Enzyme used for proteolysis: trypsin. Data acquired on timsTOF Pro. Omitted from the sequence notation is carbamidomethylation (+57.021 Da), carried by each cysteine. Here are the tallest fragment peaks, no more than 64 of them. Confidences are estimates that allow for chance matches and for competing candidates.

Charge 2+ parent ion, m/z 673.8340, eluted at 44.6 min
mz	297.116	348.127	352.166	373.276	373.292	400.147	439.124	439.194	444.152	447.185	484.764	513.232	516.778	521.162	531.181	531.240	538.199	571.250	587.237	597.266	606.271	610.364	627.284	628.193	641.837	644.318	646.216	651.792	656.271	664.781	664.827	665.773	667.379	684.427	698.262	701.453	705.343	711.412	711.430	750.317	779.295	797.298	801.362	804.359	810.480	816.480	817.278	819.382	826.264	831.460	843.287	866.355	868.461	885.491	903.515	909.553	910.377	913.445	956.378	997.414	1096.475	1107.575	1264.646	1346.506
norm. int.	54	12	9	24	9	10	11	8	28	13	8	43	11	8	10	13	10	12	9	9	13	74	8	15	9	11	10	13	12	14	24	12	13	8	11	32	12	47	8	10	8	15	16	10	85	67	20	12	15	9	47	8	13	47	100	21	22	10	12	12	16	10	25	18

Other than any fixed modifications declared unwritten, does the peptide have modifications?
Yes, the peptide has cyclisation to pyroglutamate on the N-terminus and oxidation on M4.

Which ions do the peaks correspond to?
* 297.116 = b3
* 373.276 = y3
* 444.152 = b4
* 516.778 = y9-H2O++
* 531.181 = b5
* 628.193 = b6-H2O
* 641.837 = precursor-CH4SO++
* 646.216 = b6
* 664.827 = precursor-H2O++
* 684.427 = y6-NH3
* 701.453 = y6
* 797.298 = b8-CH4SO
* 816.480 = y7
* 843.287 = b8-H2O
* 885.491 = y8-H2O
* 903.515 = y8
* 956.378 = b9-H2O
* 1107.575 = y10

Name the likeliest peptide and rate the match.
(-17.03)-QQGM(+15.99)SDNTIIIK
Est. probability: 99%

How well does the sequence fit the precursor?
Expected m/z 673.8347; deviation -1.0 ppm.

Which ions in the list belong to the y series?
y3, y6, y7, y8 and y10.

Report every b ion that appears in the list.
b3, b4, b5 and b6.